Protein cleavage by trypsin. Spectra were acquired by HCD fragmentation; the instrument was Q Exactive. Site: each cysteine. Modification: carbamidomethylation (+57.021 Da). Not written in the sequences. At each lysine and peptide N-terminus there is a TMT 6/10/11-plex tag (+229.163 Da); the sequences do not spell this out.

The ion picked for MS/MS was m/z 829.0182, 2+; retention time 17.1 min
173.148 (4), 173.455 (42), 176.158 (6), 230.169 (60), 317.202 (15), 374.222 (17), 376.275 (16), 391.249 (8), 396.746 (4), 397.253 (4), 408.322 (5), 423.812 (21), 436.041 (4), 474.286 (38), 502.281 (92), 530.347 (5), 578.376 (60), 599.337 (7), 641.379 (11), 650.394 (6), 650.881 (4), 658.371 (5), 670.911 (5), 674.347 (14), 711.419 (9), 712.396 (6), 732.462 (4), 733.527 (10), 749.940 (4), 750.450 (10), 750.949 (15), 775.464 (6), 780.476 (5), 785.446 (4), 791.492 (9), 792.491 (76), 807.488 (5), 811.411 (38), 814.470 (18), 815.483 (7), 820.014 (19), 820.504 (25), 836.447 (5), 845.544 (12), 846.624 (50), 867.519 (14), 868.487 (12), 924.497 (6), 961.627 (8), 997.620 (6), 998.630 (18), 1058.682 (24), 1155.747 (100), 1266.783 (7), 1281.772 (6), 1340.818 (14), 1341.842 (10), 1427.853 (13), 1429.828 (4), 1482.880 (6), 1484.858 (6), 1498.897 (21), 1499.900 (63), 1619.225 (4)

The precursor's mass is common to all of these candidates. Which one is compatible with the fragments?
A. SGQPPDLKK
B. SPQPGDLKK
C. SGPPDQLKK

A

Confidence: secure
Fragment annotation: 230.169 is intact tag, 317.202 is b1, 374.222 is b2, 376.275 is y1, 474.286 is a3, 502.281 is b3, 578.376 is y6^2, 599.337 is b4, 641.379 is b8^2, 670.911 is y8^2, 733.527 is y2, 780.476 is int(PPDLK), 811.411 is b6, 820.014 is precursor-H2O^2, 820.504 is precursor-NH3^2, 846.624 is y3, 924.497 is b7, 961.627 is y4, 1058.682 is y5, 1155.747 is y6, 1266.783 is y7-NH3, 1340.818 is y8